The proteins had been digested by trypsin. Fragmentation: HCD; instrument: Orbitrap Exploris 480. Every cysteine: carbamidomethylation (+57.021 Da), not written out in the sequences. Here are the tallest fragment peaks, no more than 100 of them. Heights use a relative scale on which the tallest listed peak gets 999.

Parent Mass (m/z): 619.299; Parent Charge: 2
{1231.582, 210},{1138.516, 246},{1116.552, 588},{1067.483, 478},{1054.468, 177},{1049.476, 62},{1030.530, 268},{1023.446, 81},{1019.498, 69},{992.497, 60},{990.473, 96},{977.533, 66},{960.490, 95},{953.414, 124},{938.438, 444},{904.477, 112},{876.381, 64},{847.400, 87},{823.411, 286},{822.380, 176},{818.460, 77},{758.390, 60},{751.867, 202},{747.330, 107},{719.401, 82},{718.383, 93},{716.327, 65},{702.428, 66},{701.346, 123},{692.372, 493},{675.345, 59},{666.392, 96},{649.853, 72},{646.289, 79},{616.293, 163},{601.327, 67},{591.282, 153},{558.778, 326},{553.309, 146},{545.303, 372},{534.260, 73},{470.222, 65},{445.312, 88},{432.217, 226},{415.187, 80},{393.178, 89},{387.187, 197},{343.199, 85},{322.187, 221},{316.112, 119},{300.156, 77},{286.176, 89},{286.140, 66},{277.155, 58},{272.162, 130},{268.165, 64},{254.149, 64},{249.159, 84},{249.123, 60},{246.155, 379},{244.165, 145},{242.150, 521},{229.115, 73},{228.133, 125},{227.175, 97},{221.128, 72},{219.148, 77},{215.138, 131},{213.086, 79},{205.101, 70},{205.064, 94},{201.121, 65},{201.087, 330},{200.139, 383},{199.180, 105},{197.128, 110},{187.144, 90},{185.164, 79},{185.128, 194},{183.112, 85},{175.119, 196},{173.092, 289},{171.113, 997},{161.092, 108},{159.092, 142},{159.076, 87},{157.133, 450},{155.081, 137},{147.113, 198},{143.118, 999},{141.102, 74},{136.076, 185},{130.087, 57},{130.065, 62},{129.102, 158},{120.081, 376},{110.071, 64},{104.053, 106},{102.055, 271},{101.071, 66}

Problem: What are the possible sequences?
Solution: VAEDMFIADAR
Conf.: high, 99%
Competing matches: none

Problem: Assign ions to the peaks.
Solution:
102.055 → Imm-E
104.053 → Imm-M
120.081 → Imm-F
143.118 → a2+
171.113 → b2+
175.119 → y1+
246.155 → y2+
272.162 → a3+
300.156 → b3+
316.112 → AED internal
387.187 → a4+
415.187 → b4+
432.217 → y4+
545.303 → y5+
675.345 → y6-NH3+
692.372 → y6+
823.411 → y7+
938.438 → y8+
1049.476 → y9-H2O+
1067.483 → y9+
1138.516 → y10+
Probable second peptide in the scan: GLAITGIDPDSDAADKGIK, charge 3, m/z 619.66; its peaks: y1+ 147.113, b3+ 242.150, y4+ 445.312, y9+ 904.477, y10+ 1019.498, y11+ 1116.552, y12+ 1231.582